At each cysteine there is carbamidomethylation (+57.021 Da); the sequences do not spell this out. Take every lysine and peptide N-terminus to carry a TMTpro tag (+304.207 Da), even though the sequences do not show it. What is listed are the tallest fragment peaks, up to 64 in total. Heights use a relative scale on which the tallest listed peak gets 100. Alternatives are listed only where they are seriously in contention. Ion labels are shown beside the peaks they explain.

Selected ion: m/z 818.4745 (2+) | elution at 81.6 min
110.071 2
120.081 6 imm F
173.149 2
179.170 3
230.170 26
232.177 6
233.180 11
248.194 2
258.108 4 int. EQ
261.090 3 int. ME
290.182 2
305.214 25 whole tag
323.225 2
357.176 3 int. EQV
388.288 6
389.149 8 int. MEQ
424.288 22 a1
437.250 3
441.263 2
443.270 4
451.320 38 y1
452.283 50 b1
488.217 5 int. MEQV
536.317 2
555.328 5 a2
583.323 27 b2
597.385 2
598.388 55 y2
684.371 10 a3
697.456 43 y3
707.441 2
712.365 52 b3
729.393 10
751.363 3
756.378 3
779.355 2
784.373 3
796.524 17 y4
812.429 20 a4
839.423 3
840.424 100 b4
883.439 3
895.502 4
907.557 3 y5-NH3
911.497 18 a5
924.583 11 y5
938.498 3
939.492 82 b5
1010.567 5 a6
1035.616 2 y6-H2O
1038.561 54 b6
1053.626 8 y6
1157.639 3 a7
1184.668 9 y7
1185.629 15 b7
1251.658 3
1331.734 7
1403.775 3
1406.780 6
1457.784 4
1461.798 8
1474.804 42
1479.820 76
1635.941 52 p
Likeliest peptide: FMEQVVFK (99%)
Modifications: only the fixed ones
Precursor error: -0.4 ppm
Matched intensity: 74%
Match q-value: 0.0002
From protein: Actin related protein 3B (Actr3b, A0ABK0LJX9)
Residues: 136-143
Measured neutral mass: 1634.934 Da
Order not fixed by the main ion series: none

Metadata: Taxon: Rattus norvegicus. Experimental condition: material: hippocampus; time: young adult (8 weeks old at start); tmt mix: ethanol gavage and water gavage rats; fraction: 14. Proteins were proteolysed with trypsin. Acquisition was done on Q Exactive HF.